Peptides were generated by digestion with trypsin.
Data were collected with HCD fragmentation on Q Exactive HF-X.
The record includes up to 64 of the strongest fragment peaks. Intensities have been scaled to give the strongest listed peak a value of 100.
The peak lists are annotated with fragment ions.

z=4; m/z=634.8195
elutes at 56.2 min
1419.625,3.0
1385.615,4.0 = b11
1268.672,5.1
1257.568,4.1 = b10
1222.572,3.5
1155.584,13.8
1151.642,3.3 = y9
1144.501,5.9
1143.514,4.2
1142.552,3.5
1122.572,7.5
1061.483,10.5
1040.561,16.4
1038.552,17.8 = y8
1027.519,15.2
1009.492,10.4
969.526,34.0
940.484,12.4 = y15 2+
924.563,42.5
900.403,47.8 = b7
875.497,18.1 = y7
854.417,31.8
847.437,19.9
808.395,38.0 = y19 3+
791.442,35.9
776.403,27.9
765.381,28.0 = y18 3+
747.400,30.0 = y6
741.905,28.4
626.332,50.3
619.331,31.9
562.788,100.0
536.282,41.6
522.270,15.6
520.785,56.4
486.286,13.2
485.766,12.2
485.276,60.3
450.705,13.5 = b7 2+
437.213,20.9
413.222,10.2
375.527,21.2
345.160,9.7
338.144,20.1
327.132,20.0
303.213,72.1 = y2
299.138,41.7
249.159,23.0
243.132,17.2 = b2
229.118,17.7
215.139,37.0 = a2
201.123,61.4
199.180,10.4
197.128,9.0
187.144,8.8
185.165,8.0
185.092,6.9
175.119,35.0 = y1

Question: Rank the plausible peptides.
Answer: LEEREQDIEDQLYKLESDKR
Conf.: secure, 99%

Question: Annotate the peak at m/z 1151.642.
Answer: The annotation at m/z 1151.642 is y9, which stands for the last 9 residues (LYKLESDKR), charge 1+.

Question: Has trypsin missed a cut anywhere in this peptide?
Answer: Missed sites: 3, after R4, K14 and K19.

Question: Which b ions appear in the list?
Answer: b2, b7, b10 and b11.

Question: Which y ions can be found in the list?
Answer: y1, y2, y6, y7, y8, y9, y15, y18 and y19.